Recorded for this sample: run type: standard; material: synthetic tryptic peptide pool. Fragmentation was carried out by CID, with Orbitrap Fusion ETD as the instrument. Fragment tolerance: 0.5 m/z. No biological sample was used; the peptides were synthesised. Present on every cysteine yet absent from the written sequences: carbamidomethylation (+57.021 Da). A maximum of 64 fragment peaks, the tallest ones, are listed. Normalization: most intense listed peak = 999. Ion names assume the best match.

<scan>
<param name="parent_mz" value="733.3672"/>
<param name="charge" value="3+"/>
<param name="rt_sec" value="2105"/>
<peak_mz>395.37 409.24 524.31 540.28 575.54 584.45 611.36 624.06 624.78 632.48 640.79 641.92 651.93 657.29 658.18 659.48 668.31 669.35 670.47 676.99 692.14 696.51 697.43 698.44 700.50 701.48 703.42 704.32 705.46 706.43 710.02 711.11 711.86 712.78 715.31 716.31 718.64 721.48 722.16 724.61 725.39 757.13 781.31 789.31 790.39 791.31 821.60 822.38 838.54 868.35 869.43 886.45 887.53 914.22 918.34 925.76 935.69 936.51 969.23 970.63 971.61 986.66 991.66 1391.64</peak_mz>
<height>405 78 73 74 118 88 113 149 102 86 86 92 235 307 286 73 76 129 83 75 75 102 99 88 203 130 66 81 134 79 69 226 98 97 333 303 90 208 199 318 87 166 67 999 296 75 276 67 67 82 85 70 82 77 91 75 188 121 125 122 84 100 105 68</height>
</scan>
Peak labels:
395.37 → y7++
409.24 → y3
575.54 → b11-H2O++
584.45 → b11++
640.79 → b12++
657.29 → y12++
668.31 → b6-H2O
696.51 → b13-H2O++
700.50 → y13++
705.46 → b13++
757.13 → y14++
781.31 → b7-H2O
789.31 → y7
790.39 → y7 iso1
821.60 → y15++
868.35 → b8-H2O
869.43 → b8-NH3
914.22 → y17++
918.34 → y8
1391.64 → b13-H2O
Possible peptides:
* QENGQELSPIALEPGPEPHR 0.99
Modified residues: none
Theoretical neutral mass: 2197.0764 Da
Error: +1.6 ppm
Share of listed intensity explained: 41%
Cleavages seen: 9 of 19
Peptide ends: one end was not made by the enzyme
Residues the ladder does not order: Q1-N3, G4-Q5, P9-A11, P14-E17, P18-R20